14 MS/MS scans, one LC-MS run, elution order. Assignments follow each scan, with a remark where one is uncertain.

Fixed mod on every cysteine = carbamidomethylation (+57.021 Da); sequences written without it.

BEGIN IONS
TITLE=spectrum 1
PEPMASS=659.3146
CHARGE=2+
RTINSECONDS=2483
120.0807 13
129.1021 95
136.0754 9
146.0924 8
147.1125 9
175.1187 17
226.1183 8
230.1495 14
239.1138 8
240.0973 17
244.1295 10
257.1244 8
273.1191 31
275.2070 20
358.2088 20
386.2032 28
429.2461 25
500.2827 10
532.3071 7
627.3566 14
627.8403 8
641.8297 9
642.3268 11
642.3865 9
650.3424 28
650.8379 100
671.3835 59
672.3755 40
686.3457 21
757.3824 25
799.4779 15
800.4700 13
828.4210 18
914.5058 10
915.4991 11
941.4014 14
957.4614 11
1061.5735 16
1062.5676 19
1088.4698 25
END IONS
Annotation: 129.1021: y1-H2O+, 147.1125: y1+, 244.1295: y2-NH3+, 429.2461: y4+, 500.2827: y5+, 686.3457: y7+, 757.3824: y8+, 828.4210: y9+, 957.4614: y10+
What it could be:
- IDMEAAGEAPANK selected as M+1	0.90
Share of listed intensity explained: 27%
Order not shown by the fragments: I1-M3, G7-E8, P10-N12
Probable co-eluting peptide: QQFDKPSVVNR [z=2] - 175.1187: y1+, 257.1244: b2+, 671.3835: y6+, 799.4779: y7+, 914.5058: y8+, 1061.5735: y9+

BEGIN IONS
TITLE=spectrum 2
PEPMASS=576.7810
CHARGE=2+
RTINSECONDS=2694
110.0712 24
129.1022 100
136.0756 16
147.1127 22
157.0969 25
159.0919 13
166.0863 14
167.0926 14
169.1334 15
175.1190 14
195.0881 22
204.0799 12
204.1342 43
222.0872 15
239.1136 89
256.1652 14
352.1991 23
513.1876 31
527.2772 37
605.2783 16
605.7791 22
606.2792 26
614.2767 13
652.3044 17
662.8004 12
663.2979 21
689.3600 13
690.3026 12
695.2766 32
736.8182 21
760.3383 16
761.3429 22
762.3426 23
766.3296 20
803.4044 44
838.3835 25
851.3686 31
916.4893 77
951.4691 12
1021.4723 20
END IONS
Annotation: 129.1022: y1-H2O+, 136.0756: immonium Y, 147.1127: y1+, 690.3026: y7+
What it could be:
- VSLYAGEGDNK	0.60
- something else	0.40
Probable co-eluting peptide: HGASCPVGLGVSCSADR [z=3] - 175.1190: y1+, 195.0881: b2+, 513.1876: b5+, 695.2766: y6+, 766.3296: b8+, 851.3686: y8+, 1021.4723: y10+

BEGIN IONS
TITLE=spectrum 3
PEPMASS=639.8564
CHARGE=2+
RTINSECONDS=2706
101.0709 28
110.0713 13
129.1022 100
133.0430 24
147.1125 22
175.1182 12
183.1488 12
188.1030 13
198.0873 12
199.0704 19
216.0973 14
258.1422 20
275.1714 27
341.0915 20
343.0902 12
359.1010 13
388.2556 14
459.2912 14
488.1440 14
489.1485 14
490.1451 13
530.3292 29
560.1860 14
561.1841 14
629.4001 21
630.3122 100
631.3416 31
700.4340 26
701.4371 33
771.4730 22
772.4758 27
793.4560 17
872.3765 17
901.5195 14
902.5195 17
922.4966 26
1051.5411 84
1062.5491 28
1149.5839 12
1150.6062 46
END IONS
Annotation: 101.0709: immonium Q, 175.1182: y1+, 631.3416: prec-NH3++, 793.4560: y6+, 922.4966: y7+, 1051.5411: y8+, 1150.6062: y9+
What it could be:
- KVEEQTLIYR	0.99
Share of listed intensity explained: 24%
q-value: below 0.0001
Order not shown by the fragments: Q5-Y9
Probable co-eluting peptide: QSCEAAVAAIQK [z=2] - 147.1125: y1+, 216.0973: b2+, 275.1714: y2+, 388.2556: y3+, 459.2912: y4+, 530.3292: y5+, 629.4001: y6+, 700.4340: y7+, 771.4730: y8+

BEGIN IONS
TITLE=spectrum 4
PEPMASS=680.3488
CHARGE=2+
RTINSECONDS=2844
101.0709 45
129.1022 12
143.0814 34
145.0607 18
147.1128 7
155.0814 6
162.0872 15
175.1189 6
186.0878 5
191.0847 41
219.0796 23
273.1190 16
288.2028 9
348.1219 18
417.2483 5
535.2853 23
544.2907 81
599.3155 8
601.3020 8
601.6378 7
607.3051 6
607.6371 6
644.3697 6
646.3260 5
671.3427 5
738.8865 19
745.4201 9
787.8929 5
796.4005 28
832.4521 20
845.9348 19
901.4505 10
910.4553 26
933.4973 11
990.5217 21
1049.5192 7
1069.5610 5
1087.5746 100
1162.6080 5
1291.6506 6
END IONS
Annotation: 101.0709: immonium Q, 145.0607: b2+, 155.0814: int PG, 175.1189: y1+, 186.0878: int GQ, 273.1190: b3+, 288.2028: y2+, 417.2483: y3+, 535.2853: y10-H2O++, 544.2907: y10++, 599.3155: y11-H2O++, 644.3697: y5+, 671.3427: prec-H2O++, 745.4201: y6+, 832.4521: y7+, 933.4973: y8+, 990.5217: y9+, 1069.5610: y10-H2O+, 1087.5746: y10+
What it could be:
- SGQPGTSTNLEIR	0.99
Share of listed intensity explained: 56%
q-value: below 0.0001
Order not shown by the fragments: S1-G2, N9-L10
Probable co-eluting peptide: SMEVDGKEIEIDRSNSTK [z=3] - 147.1128: y1+, 219.0796: b2+, 348.1219: b3+, 1049.5192: y9+, 1162.6080: y10+, 1291.6506: y11+

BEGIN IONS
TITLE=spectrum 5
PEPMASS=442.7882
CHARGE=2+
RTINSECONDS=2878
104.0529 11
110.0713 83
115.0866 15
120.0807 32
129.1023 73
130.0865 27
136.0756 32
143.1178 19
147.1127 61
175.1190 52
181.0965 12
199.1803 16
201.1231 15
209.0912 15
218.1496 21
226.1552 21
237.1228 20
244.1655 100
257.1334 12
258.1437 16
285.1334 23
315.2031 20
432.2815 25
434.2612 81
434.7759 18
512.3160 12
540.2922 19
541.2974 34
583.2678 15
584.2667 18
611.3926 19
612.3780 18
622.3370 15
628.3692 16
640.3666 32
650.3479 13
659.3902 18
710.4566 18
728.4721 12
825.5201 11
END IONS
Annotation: 175.1190: y1+, 512.3160: b4+, 611.3926: b5+, 710.4566: b6+, 728.4721: y6+
What it could be:
- RLELVVR	0.90
Share of listed intensity explained: 10%
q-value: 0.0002
Order not shown by the fragments: L2-L4

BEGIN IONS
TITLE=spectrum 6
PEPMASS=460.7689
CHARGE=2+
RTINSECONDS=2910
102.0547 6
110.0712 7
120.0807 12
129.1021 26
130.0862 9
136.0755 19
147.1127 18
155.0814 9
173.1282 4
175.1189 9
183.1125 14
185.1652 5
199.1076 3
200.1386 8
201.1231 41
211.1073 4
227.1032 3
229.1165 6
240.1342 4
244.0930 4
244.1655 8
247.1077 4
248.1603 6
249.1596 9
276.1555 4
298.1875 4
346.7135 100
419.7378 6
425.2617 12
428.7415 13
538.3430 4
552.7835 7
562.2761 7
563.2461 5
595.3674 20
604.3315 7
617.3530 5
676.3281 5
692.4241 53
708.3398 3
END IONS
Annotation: 102.0547: a1+, 110.0712: immonium H, 155.0814: int PG, 175.1189: y1+, 201.1231: a2+, 211.1073: b2-H2O+, 229.1165: b2+, 298.1875: y5++, 346.7135: y6++, 425.2617: y3+, 538.3430: y4+, 595.3674: y5+, 692.4241: y6+
What it could be:
- EVPGIHLR	0.99
Share of listed intensity explained: 56%
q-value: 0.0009
Order not shown by the fragments: E1-V2, H6-L7

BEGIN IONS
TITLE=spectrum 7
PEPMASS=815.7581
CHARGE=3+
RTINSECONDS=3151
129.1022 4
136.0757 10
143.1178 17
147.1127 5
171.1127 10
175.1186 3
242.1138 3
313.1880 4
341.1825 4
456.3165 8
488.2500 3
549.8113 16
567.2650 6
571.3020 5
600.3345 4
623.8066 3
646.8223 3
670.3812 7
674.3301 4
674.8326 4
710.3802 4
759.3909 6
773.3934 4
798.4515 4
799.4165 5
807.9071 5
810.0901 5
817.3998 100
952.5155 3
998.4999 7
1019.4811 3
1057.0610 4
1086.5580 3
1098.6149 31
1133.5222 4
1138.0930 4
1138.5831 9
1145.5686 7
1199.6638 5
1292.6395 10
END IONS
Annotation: 129.1022: y1-H2O+, 136.0757: immonium Y, 143.1178: a2+, 147.1127: y1+, 171.1127: b2+, 549.8113: y9++, 567.2650: b10++, 600.3345: y10++, 623.8066: b11++, 674.3301: b12++, 674.8326: b12++ isotope, 710.3802: int PEQNKL, 810.0901: prec-NH3+++, 1019.4811: b9+, 1098.6149: y9+, 1133.5222: b10+, 1199.6638: y10+
What it could be:
- AVYDQKDQANLTPEQNKLLEK	0.90
Share of listed intensity explained: 39%
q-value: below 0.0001
Order not shown by the fragments: A1-V2, Y3-A9, P13-E20

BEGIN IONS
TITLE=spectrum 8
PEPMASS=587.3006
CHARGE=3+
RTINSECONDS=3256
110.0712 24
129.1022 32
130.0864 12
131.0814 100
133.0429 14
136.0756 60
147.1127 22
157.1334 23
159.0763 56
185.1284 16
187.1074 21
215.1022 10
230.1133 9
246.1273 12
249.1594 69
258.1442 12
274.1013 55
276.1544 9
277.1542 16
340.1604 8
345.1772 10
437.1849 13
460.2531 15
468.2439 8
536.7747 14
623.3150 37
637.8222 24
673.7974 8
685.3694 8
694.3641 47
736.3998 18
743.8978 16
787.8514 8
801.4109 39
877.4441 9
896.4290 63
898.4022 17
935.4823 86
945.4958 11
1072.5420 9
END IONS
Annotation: 110.0712: immonium H, 129.1022: y1-H2O+, 130.0864: y1-NH3+, 131.0814: a2+, 136.0756: immonium Y, 147.1127: y1+, 157.1334: int AL-CO, 159.0763: b2+, 185.1284: int AL, 187.1074: int DV-CO, 215.1022: int DV, 258.1442: y2-H2O+, 274.1013: b3+, 276.1544: y2+, 340.1604: int TTH, 468.2439: y9++, 536.7747: y10++, 637.8222: y12++, 694.3641: y13++, 743.8978: y14++, 801.4109: y15++, 935.4823: y9+, 1072.5420: y10+
What it could be:
- SADVLTTHPAGSYALEK	0.99
Share of listed intensity explained: 68%
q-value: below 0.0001
Order not shown by the fragments: S1-A2, P9-L15

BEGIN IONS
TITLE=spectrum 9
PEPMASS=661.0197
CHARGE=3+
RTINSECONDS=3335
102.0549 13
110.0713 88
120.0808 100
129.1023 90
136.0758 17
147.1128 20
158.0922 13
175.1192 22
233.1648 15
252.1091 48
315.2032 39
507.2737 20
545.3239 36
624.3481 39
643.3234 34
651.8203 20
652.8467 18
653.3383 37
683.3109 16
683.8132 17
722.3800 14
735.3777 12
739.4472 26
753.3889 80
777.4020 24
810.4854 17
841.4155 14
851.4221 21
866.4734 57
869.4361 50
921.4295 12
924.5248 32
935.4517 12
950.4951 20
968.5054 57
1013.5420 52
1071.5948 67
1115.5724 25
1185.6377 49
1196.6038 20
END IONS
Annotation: 102.0549: a1+, 110.0713: immonium H, 120.0808: immonium F, 129.1023: y1-H2O+, 147.1128: y1+, 315.2032: y3+, 507.2737: y9++, 624.3481: y6+, 735.3777: y7-H2O+, 753.3889: y7+, 777.4020: y15++, 851.4221: b9-H2O+, 866.4734: y8+, 869.4361: b9+, 950.4951: b10-H2O+, 968.5054: b10+, 1013.5420: y9+, 1115.5724: b11+
What it could be:
- EGLKPGETGVFLETAHPAK	0.90
Share of listed intensity explained: 59%
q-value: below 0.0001
Order not shown by the fragments: E1-K4, P5-G9, T14-H16, P17-A18
Probable co-eluting peptide: HNFNAGPSILPR [z=2] - 175.1192: y1+, 252.1091: b2+, 739.4472: y7+, 810.4854: y8+, 924.5248: y9+, 1071.5948: y10+, 1185.6377: y11+

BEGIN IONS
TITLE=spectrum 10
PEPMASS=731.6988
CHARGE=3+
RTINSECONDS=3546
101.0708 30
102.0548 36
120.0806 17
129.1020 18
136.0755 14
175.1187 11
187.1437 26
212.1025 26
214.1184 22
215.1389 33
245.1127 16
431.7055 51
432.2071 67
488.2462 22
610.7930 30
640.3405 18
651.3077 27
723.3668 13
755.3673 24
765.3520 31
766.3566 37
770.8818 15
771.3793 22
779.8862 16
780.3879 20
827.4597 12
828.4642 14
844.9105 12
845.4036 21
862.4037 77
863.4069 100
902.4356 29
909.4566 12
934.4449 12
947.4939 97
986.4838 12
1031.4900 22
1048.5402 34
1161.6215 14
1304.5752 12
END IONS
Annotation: 102.0548: immonium E, 120.0806: immonium F, 136.0755: immonium Y, 175.1187: y1+, 214.1184: b2+, 488.2462: b4-NH3+, 640.3405: y5+, 755.3673: y6+, 844.9105: y15++, 902.4356: y7+, 1304.5752: y11+
What it could be:
- VNYKGTLIDGTEFDSSYKR	0.90
Share of listed intensity explained: 19%
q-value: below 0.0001
Order not shown by the fragments: V1-N2, Y3-K4, G5-I8, D9-E12, S15-K18

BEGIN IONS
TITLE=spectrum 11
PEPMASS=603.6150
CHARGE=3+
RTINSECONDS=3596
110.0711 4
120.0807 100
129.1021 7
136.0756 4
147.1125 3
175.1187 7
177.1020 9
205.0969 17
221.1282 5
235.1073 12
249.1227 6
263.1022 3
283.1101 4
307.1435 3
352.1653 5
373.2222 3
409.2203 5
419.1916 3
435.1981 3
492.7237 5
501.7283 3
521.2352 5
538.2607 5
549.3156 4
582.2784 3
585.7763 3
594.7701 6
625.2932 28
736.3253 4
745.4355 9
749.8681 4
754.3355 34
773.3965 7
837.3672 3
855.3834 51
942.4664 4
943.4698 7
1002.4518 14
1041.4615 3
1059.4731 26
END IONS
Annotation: 110.0711: immonium H, 136.0756: immonium Y, 175.1187: y1+, 283.1101: a2+, 582.2784: prec-CH4SO+++, 749.8681: y13++, 773.3965: y6+
What it could be:
- M(+15.99)YSELATSHPIDLCR	0.60
- something else	0.40

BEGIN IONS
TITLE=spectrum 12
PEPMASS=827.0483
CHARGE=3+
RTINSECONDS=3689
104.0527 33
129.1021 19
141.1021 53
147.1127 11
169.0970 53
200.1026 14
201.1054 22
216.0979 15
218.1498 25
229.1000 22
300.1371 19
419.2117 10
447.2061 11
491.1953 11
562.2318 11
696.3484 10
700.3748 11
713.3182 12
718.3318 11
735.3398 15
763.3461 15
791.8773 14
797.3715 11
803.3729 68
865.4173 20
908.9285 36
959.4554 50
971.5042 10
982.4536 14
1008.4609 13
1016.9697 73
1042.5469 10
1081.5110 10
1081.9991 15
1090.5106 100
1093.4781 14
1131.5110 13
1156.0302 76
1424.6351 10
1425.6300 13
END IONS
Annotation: 104.0527: immonium M, 129.1021: y1-H2O+, 141.1021: a2+, 147.1127: y1+, 169.0970: b2+, 201.1054: int PM-CO, 216.0979: int SQ, 218.1498: y2+, 229.1000: int PM, 300.1371: b3+, 419.2117: a4+, 447.2061: b4+, 491.1953: int PMFD, 562.2318: b5+, 700.3748: y6+, 735.3398: y13++, 791.8773: y14++, 803.3729: y21+++, 865.4173: y15++, 908.9285: y16++, 959.4554: y17++, 1008.4609: y18-NH3++, 1016.9697: y18++, 1081.9991: y19-NH3++, 1090.5106: y19++, 1156.0302: y20++
What it could be:
- APMFDTSFINSQTSHDRNPDAK	0.99
Share of listed intensity explained: 83%
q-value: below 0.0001
Order not shown by the fragments: N10-D16, R17-D20

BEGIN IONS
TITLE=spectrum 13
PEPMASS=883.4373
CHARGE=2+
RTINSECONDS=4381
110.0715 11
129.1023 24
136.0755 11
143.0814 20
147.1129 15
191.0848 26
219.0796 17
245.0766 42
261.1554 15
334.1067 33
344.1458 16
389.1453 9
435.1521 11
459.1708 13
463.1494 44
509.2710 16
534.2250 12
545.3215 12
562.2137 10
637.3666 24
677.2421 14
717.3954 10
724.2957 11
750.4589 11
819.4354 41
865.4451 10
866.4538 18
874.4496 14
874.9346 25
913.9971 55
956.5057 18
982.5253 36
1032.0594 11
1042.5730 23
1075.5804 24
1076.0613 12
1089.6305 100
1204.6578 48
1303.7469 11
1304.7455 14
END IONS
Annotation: 129.1023: y1-H2O+, 147.1129: y1+, 191.0848: a2+, 219.0796: b2+, 245.0766: int DE, 261.1554: y2+, 334.1067: b3+, 344.1458: int DEV, 435.1521: a4+, 459.1708: int DEVD, 463.1494: b4+, 509.2710: y4+, 534.2250: a5+, 545.3215: y9++, 562.2137: b5+, 637.3666: y5+, 677.2421: b6+, 1089.6305: y9+, 1204.6578: y10+
What it could be:
- SMDEVDPELIKTFNK	0.99
Share of listed intensity explained: 55%
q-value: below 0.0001
Order not shown by the fragments: S1-M2, P7-I10, T12-F13

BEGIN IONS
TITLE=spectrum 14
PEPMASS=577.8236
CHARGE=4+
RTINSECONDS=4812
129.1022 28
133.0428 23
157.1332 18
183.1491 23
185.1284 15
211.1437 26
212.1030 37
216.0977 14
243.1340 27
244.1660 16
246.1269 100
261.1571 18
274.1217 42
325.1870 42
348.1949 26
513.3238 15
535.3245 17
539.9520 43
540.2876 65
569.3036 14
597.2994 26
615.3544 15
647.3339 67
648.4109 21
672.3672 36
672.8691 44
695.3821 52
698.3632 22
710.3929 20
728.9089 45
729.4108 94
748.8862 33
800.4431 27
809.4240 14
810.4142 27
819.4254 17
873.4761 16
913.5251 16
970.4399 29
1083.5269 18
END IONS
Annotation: 129.1022: y1-H2O+, 216.0977: b2+, 244.1660: y2+, 698.3632: y13++, 748.8862: y14++, 913.5251: b9+
What it could be:
- NTTGVLLLTNDGDLASKLTHPK	0.60
- something else	0.40
Probable co-eluting peptide: IPNLPIICDPSHIGGK [z=3] - 211.1437: b2+, 261.1571: y3+, 325.1870: b3+, 535.3245: b5+, 648.4109: b6+, 695.3821: y7+, 810.4142: y8+, 970.4399: y9+, 1083.5269: y10+

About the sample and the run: The proteins had been digested by trypsin. Spectra were recorded on Orbitrap Exploris 480 using HCD fragmentation.